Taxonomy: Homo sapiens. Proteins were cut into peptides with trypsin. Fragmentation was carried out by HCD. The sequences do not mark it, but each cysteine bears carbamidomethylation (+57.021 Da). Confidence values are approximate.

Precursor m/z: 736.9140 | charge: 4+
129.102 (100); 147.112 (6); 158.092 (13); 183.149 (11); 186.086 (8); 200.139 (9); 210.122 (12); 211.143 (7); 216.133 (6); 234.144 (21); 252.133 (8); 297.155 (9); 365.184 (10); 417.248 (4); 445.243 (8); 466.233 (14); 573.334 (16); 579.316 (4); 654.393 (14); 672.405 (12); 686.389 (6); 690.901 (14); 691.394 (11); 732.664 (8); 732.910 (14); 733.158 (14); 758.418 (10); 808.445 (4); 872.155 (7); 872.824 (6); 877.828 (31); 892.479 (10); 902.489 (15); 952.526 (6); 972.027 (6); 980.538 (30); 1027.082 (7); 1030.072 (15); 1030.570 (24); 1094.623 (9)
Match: NAKPLSFKVGVGKVIRGWDEALLTMSK [90%]
Formula: C134H222N36O36S
Calculated monoisotopic mass: 2943.6368 Da
Explained intensity: 81%
Stretches of unproven order: N1-A2, P4-F7, G10-V11, G12-D19, E20-L22
Annotated peaks: [(129.102, "y1-H2O"), (147.112, "y1"), (158.092, "a2"), (183.149, "internal PL-CO"), (186.086, "b2"), (200.139, "internal AK"), (211.143, "internal PL"), (216.133, "y2-H2O"), (234.144, "y2"), (297.155, "b3-NH3"), (365.184, "y3"), (445.243, "internal PLSF"), (466.233, "y4"), (573.334, "internal PLSFK"), (579.316, "y5"), (672.405, "internal PLSFKV"), (732.664, "p-NH3⁴⁺"), (732.910, "p-NH3⁴⁺ iso1"), (733.158, "p-NH3⁴⁺ iso2"), (758.418, "b7"), (877.828, "y24³⁺"), (892.479, "y8"), (902.489, "y16²⁺"), (972.027, "y18-NH3²⁺"), (980.538, "y18²⁺"), (1027.082, "b19²⁺"), (1030.072, "y19²⁺"), (1030.570, "y19²⁺ iso1")]